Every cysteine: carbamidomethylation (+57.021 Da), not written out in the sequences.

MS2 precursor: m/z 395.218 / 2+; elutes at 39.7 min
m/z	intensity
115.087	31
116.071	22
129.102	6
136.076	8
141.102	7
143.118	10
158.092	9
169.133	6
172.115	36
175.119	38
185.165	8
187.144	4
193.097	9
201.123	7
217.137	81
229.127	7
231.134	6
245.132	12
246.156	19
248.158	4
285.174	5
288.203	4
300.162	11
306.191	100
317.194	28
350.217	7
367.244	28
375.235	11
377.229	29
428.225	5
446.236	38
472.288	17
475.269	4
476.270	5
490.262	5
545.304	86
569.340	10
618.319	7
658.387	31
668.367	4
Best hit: MLVEAAR
P(correct): 99%
Chemical formula: C33H60N10O10S
Calculated mass: 788.4215 Da
Bonds covered: 6 of 6
Protein: Doxorubicin resistance ATP-binding protein DrrA (drrA, P9WQL9)
Protein positions: 282-288
Labelled peaks: 158.09: y1-NH3, 175.12: y1, 217.14: a2, 229.13: y2-NH3, 245.13: b2, 246.16: y2, 317.19: y3, 428.23: y4-H2O, 446.24: y4, 545.30: y5, 658.39: y6

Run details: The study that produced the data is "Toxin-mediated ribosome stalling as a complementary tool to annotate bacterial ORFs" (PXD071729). Sample from Mycobacterium tuberculosis H37Rv. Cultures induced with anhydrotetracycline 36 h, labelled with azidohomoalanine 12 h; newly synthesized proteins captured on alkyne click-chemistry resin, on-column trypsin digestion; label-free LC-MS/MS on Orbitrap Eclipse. Cleaved with trypsin. The instrument was Orbitrap Eclipse.